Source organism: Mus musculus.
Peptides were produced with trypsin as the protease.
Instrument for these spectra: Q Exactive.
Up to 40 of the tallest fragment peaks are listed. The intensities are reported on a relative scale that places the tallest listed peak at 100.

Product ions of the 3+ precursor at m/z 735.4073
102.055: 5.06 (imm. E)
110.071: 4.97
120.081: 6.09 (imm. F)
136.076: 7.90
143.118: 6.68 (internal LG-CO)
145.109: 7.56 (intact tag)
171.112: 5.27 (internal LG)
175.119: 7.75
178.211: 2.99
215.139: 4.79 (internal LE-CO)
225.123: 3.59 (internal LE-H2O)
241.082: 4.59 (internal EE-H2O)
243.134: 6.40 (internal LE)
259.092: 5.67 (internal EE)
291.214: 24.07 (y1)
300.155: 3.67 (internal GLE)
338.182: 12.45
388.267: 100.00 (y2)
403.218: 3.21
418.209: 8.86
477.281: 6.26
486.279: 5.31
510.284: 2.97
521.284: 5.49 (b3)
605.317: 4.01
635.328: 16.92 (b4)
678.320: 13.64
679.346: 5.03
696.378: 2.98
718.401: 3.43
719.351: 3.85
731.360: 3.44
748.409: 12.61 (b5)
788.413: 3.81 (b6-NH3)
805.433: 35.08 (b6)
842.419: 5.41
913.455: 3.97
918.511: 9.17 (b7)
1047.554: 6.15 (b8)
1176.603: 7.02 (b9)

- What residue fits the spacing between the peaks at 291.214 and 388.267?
  The spacing comes out at 97.053. That corresponds to proline (P), residue mass 97.053.

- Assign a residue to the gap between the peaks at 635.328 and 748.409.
  Here the gap is 113.081, a match for leucine or isoleucine (L/I) with its residue mass of 113.084.

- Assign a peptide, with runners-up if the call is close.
    [iTRAQ4plex]-FTQNLGLEELGIELDPK[iTRAQ4plex] (0.99)

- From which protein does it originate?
  Dihydrolipoyl dehydrogenase, mitochondrial (Dld, O08749), residues 318 to 334.